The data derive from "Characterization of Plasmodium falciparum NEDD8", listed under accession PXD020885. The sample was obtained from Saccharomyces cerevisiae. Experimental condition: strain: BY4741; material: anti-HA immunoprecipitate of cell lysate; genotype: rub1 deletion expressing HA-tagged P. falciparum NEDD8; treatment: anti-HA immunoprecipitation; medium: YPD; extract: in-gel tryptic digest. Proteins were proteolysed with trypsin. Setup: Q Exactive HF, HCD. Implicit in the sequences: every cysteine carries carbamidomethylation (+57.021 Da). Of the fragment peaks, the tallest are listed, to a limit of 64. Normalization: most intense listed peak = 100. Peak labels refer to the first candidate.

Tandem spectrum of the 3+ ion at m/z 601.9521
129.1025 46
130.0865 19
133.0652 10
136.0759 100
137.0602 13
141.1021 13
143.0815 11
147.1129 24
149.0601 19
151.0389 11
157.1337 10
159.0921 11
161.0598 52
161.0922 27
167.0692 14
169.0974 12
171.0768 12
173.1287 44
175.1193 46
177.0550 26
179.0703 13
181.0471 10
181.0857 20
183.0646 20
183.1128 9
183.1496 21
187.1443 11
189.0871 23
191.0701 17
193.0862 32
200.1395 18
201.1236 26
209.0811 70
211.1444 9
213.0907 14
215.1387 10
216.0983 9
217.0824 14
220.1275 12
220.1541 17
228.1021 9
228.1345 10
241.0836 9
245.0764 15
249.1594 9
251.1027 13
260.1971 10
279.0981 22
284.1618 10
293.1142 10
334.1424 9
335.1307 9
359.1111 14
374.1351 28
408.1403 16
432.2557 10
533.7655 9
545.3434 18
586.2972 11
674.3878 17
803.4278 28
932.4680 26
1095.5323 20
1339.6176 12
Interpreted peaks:
136.0759 → imm(Y)
175.1193 → y1
803.4278 → y6
161.0922 → a2
932.4680 → y7
189.0871 → b2
1095.5323 → y8
545.3434 → y4
674.3878 → y5
408.1403 → int YDE
1339.6176 → y10
171.0768 → b2-H2O
432.2557 → y3
284.1618 → b3-H2O
Hits: {"TSIYDEYEEELKER": 0.99}
PTMs: none
Molecular formula: C78H118N18O31
Calculated monoisotopic mass: 1802.8210 Da
Precursor error: +7.4 ppm
Explained intensity: 30%
Backbone bonds with an ion: 9 of 13
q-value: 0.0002
Protein: ISWI one complex protein 3 (IOC3, P43596)
Location: 63-76
Organism: Saccharomyces cerevisiae
Residues the ladder does not order: T1-S2, I3-Y4, D5-E6, K12-E13